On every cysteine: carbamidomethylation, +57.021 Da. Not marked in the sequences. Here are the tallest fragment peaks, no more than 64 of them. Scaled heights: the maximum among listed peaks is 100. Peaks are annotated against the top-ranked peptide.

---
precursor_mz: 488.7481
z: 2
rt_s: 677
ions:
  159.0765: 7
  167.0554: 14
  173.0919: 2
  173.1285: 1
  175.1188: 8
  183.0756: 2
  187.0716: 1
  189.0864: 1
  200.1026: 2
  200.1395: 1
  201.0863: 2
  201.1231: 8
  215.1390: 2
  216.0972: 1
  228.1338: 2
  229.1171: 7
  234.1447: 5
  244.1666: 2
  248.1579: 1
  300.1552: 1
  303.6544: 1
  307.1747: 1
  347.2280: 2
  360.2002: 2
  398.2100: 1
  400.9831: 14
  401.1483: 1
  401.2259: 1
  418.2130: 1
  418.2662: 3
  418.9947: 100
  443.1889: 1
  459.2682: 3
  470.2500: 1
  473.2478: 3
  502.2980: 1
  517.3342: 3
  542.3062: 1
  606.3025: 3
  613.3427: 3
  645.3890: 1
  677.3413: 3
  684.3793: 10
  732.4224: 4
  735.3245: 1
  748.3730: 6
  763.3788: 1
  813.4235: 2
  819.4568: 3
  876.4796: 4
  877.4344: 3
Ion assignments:
175.1188  y1 +R
360.2002  y3 +NA
459.2682  y4 +V
606.3025  y5 +M(ox)
303.6544  y5(2+)
677.3413  y6 +A
748.3730  y7 +A
229.1171  b2 +VE
300.1552  b3 +A
542.3062  y5-CH4SO
613.3427  y6-CH4SO
684.3793  y7-CH4SO
813.4235  y8-CH4SO
201.1231  a2
Candidate: VEAAM(ox)VNAR
Match probability: 0.99
Mods: oxidation on M5
Elemental formula: C39H69N13O14S
Theoretical neutral mass: 975.4808 Da
Error: +0.9 ppm
Share of listed intensity explained: 22%
Bonds covered: 6 of 8
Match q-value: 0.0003
Residues whose order the peaks leave open: V1-E2, N7-A8

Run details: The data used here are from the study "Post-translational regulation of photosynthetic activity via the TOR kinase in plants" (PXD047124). Sample origin: Nicotiana benthamiana. The sample: material: leaf; treatment: biotin labelling; time: 2 h; extract: streptavidin enrichment of biotinylated proteins. Protease: trypsin. Note that the data were acquired on Q Exactive with HCD fragmentation.